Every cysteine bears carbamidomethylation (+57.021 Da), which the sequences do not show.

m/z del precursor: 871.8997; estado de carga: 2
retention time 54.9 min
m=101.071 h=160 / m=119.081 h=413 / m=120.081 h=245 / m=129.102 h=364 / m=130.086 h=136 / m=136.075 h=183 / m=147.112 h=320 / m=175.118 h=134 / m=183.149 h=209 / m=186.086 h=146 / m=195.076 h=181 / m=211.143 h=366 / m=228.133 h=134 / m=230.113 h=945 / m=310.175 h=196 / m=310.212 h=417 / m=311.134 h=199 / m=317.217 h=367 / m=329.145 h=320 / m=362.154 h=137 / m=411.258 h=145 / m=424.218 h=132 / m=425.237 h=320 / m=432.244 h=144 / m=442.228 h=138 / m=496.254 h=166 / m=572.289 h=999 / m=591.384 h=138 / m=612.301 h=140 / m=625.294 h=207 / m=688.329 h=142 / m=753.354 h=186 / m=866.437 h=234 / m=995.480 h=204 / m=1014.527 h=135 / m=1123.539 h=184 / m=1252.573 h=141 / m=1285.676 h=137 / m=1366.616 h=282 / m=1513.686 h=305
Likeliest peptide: TQFNEQELQEWYK (near certain, 99%)
Modifications: none; Chemical formula: C79H111N19O26; Precursor mass error: -5.7 ppm; Intensity explained: 44%; Protein: Neurocalcin homolog isoform X1 (LOC116305731, A0A6P8IWQ5); Location: 20-32
Fragment assignments: {"230.113": "b2", "129.102": "y1-H2O", "147.112": "y1", "1513.686": "y11", "1366.616": "y10", "120.081": "immonium F", "866.437": "y6", "625.294": "y4", "995.480": "y7", "310.175": "y2", "753.354": "y5", "1123.539": "y8", "136.075": "immonium Y", "496.254": "y3", "101.071": "immonium Q", "1252.573": "y9", "130.086": "y1-NH3"}

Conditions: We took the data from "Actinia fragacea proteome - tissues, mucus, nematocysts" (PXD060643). This sample is of Actinia fragacea origin. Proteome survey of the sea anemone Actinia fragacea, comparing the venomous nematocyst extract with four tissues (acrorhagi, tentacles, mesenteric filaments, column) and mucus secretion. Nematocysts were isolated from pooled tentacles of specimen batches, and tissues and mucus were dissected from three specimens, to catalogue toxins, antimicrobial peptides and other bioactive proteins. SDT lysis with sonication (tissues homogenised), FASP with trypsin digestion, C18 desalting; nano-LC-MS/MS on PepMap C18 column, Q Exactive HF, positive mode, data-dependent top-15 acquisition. Experimental condition: extract: SDT buffer protein extract, trypsin digest. Protein digestion was performed with trypsin. Recorded with HCD fragmentation (instrument: Q Exactive HF).